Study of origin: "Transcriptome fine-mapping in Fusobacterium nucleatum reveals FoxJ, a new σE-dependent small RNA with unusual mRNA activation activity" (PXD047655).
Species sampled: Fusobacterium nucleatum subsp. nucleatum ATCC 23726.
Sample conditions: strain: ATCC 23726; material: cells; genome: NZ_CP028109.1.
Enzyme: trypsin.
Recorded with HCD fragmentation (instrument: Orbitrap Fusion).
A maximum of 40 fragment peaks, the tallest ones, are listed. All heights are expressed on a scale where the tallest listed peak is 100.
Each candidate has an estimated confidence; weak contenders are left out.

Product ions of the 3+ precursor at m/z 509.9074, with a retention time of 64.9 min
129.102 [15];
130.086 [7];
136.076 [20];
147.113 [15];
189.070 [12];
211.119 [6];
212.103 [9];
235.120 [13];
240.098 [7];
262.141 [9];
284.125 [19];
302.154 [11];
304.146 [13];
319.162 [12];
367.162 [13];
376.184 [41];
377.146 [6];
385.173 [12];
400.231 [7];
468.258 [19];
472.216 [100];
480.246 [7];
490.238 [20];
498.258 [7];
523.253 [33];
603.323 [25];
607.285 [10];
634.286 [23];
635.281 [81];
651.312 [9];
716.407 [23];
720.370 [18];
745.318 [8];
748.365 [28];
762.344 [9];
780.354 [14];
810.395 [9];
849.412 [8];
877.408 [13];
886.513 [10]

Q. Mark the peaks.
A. 147.113 y1, 262.141 y2, 319.162 y3, 376.184 y4, 523.253 y5, 651.312 y6, 780.354 y7, 472.216 b4, 635.281 b5, 748.365 b6, 877.408 b7, 129.102 y1-H2O, 130.086 y1-NH3, 634.286 y6-NH3, 762.344 y7-H2O, 211.119 b2-NH3, 607.285 a5, 720.370 a6, 849.412 a7, 377.146 FGGD internal, 136.076 Imm-Y

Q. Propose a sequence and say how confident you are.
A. AREDYLEQFGGDK
Estimated confidence: 99%
Probably co-isolated: MGILLSNNR, 2+, precursor 509.28. Ions: 189.070 b2, 302.154 b3, 490.238 y4, 603.323 y5, 716.407 y6, 886.513 y8